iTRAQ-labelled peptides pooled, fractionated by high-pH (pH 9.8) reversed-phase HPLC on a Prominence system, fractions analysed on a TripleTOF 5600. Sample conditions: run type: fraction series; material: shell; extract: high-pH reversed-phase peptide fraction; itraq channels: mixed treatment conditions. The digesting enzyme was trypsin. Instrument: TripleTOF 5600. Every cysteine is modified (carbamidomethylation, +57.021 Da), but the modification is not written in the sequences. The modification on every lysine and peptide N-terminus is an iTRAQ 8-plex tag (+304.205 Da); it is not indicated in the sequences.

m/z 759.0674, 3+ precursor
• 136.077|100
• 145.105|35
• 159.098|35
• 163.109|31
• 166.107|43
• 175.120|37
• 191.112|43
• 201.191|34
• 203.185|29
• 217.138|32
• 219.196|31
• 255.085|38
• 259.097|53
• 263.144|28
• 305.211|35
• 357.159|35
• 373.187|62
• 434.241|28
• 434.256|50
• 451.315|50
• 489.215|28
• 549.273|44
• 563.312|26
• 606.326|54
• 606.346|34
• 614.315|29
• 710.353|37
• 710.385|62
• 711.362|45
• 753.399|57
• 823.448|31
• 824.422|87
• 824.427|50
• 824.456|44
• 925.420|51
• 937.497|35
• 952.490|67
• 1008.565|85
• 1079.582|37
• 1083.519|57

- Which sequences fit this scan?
  * ETAFALAALMEIPFQYR [confident, 99%]

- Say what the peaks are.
  136.077 -> imm. Y, 175.120 -> y1, 305.211 -> tag ion, 373.187 -> int. PFQ, 434.256 -> b1, 606.346 -> b3, 710.353 -> y5, 753.399 -> b4, 823.448 -> y6, 824.456 -> b5, 952.490 -> y7, 1008.565 -> b7, 1079.582 -> b8, 1083.519 -> y8

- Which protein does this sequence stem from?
  VWFA domain-containing protein (Ahy_A08g040943, A0A445C146), residues 319 to 335; the same sequence is also encoded elsewhere (other genes: 1).

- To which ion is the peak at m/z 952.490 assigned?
  m/z 952.490 is assigned as y7, that is, the last 7 residues (EIPFQYR), charge 1+.